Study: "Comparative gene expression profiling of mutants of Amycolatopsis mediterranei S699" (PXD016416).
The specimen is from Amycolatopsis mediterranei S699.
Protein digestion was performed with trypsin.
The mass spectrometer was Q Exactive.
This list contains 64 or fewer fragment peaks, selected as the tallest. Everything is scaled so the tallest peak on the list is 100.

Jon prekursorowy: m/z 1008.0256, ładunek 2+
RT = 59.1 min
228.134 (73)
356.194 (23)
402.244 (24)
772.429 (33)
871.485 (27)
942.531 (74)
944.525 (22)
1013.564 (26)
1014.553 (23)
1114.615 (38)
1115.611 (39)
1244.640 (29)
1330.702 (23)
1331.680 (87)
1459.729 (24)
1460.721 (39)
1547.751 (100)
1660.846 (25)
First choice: GAVQLSESETAAVAEAVVAGR
Assignment confidence: very high
PTMs: none
Precursor error: +1.8 ppm
Matched intensity: 61%
Bonds covered: 10 of 20
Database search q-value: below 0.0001
Protein: Proteasome subunit beta (prcB, A0A9R0NZH1)
Position in protein: 255-275
Neutral mass: 2014.037 Da
Residues the ladder does not order: G1-V3, L5-S6, S8-E9, A14-V17, V18-R21
Fragment ions: y4 = 402.244 | y8 = 772.429 | y9 +V = 871.485 | y10 +A = 942.531 | y11 +A = 1013.564 | y12 +T = 1114.615 | y14 +SE = 1330.702 | y15 +E = 1459.729 | b3 +GAV = 228.134 | b4 +Q = 356.194 | y12 isotope = 1115.611 | y15 isotope = 1460.721